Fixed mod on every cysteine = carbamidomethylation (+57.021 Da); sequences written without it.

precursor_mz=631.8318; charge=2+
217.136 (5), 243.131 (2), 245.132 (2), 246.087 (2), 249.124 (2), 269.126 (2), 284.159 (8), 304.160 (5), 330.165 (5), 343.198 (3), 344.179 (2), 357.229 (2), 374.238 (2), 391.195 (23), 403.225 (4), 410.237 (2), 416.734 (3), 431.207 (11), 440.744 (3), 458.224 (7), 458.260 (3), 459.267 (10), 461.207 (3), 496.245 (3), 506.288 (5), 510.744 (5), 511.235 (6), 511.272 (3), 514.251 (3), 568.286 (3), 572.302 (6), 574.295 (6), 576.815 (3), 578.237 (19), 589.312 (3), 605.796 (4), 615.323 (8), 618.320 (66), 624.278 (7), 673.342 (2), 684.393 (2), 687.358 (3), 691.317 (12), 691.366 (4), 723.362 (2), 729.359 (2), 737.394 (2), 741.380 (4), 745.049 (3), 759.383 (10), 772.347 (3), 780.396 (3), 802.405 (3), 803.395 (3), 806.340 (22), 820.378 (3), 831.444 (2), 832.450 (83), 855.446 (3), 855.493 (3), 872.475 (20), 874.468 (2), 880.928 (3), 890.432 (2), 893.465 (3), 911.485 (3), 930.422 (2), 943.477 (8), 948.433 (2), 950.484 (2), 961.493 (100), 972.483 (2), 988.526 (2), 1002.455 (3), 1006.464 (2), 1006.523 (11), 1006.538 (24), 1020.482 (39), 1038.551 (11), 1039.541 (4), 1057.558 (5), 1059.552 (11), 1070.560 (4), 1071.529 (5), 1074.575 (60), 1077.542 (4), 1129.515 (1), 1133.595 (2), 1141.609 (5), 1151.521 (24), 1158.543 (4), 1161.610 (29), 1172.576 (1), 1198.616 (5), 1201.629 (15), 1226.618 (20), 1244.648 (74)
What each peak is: y2 304.160 | y3 391.195 | y5 618.320 | y6 832.450 | y6²⁺ 416.734 | y7 961.493 | y8 1074.575 | y9 1161.610 | b4 431.207 | b6 759.383 | b7 872.475 | y7-H2O 943.477 | y8-NH3 1057.558 | y9-H2O²⁺ 572.302 | b3-H2O 284.159 | b6-H2O 741.380 | b7-NH3 855.446 | b9-NH3 1071.529 | int. SLE 330.165 | int. EK[+86.0368] 344.179 | int. EK[+86.0368]N 458.224
Rank 1: TSLEK[+86.0368]NLSER
Estimated confidence: 0.90
Elemental formula: C52H91N15O21
Monoisotopic mass: 1261.6514 Da
Matched intensity: 49%
Bonds covered: 8 of 9
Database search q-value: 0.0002
Source protein: FK506-binding protein 15 (Fkbp15, Q6P9Q6)
Position in protein: 735-744
Measured neutral mass: 1261.649 Da
Order taken from the database: E9-R10

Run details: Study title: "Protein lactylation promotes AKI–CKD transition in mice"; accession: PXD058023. Organism: Mus musculus. Sample details: material: kidney. Peptides were produced with trypsin as the protease. For these measurements the instrument was timsTOF Pro. These are deconvoluted peaks, so an ion of higher charge, the precursor included, can appear at its 1+ m/z.